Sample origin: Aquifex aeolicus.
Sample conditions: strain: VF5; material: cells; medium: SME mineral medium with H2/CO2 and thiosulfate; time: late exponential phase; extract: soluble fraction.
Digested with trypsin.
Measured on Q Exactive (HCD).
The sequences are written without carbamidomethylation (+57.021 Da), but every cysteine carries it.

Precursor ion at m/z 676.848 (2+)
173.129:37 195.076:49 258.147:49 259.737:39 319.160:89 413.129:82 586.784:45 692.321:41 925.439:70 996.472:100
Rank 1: VGTVAGCYVLEGK
Reliability: 90%
Next best: none found
PTMs: only the fixed ones | Chemical formula: C59H97N15O19S | Monoisotopic mass: 1351.6806 Da | Matched intensity: 36% | Bonds covered: 3 of 12 | Observed mass: 1351.681 Da | Order not fixed by the main ion series: V1-T3, G6-K13
Assignments: b3 = 258.147, y8 = 925.439, y9 = 996.472